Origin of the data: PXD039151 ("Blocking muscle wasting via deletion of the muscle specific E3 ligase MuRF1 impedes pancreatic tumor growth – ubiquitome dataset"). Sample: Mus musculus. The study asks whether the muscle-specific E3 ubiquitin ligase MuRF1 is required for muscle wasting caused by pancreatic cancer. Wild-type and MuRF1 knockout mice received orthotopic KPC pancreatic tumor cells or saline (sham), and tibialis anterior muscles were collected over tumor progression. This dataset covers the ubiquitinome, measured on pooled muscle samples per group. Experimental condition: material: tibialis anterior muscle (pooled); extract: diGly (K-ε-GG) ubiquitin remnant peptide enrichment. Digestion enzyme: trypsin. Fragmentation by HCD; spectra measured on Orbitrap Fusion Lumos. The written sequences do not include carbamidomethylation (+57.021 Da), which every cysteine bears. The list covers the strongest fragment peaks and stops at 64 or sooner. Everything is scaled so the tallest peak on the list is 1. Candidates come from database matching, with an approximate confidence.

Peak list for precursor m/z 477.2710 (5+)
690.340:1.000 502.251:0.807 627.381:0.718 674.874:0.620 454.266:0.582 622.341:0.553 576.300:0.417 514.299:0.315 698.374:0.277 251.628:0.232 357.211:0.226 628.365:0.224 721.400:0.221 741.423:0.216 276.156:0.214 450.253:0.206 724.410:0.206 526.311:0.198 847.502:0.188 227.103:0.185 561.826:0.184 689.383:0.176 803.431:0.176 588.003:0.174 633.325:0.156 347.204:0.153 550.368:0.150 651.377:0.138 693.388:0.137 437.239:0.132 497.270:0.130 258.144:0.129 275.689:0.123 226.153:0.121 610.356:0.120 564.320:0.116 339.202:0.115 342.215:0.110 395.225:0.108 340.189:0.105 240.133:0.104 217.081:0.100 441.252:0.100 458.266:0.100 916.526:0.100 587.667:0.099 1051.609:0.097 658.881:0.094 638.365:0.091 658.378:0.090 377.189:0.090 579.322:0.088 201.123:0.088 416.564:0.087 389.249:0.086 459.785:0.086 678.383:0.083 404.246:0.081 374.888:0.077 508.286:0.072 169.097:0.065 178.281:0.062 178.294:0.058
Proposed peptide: KVEPPAAK[GG]VPEAPKKPVPEEK
Conf.: 0.90
Mods: a diglycine remnant of ubiquitin on K8
Elemental formula: C108H180N28O32
Error: -5.5 ppm
Matched intensity: 53%
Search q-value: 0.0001
Organism: Mus musculus
Precursor neutral mass: 2381.319 Da
Order not shown by the fragments: K1-E3, P10-E11, P13-K15, P16-V17, P18-E19, E20-K21
Fragment matches: 169.097 -> int(PA), 226.153 -> int(PK), 227.103 -> int(EP), 240.133 -> int(PAA), 251.628 -> y4++, 258.144 -> y2-H2O, 276.156 -> y2, 339.202 -> b3-H2O, 340.189 -> b3-NH3, 342.215 -> int(K[GG]V), 347.204 -> b7++, 357.211 -> b3, 374.888 -> y10+++, 437.239 -> b4-NH3, 450.253 -> y12+++, 454.266 -> b4, 502.251 -> y4, 526.311 -> y9++, 550.368 -> int(PKKPV), 561.826 -> y10++, 579.322 -> int(PPAAK[GG]), 587.667 -> y15+++, 588.003 -> y15+++ iso1, 622.341 -> b11-NH3++, 651.377 -> int(PEAPKK), 674.874 -> y12++, 693.388 -> b7, 698.374 -> y6, 724.410 -> y13++, 916.526 -> y16++, 1051.609 -> y9